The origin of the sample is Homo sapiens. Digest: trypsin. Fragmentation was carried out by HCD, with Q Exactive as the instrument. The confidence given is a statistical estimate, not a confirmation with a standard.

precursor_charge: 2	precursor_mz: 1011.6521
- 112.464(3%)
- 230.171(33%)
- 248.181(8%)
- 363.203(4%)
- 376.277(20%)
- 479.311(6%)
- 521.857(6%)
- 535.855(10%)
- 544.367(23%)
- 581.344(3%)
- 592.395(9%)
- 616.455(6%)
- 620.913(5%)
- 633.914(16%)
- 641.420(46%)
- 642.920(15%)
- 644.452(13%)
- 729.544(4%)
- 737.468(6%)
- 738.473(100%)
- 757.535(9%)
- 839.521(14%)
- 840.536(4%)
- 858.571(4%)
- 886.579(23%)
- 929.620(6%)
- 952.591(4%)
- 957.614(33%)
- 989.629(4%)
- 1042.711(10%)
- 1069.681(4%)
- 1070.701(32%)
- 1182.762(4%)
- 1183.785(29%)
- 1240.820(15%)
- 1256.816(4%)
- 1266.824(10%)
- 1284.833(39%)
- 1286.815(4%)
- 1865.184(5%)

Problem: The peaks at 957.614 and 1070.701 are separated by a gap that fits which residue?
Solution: The difference is 113.087, which corresponds to leucine or isoleucine (L/I), residue mass 113.084.

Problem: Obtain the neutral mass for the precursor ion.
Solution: The expression (m/z − 1.00728) × 2 evaluates to 2021.290 Da.

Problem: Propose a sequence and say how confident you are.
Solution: [+229.1629]-GK[+229.1629]LEAIITPPPAK[+229.1629] - secure, 99%

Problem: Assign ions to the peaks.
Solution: 376.277 y1; 544.367 y3; 641.420 y4; 738.473 y5; 839.521 y6; 644.452 b2; 757.535 b3; 886.579 b4; 957.614 b5; 1070.701 b6; 535.855 b6^2; 1183.785 b7; 592.395 b7^2; 1284.833 b8; 642.920 b8^2; 1266.824 b8-H2O; 633.914 b8-H2O^2; 616.455 a2; 729.544 a3; 929.620 a5; 1042.711 a6; 363.203 int PPPA; 230.171 whole tag

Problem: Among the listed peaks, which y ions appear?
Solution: y1, y3, y4, y5 and y6.

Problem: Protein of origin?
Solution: Core histone macro-H2A.1 (MACROH2A1, O75367), residues 122 to 134.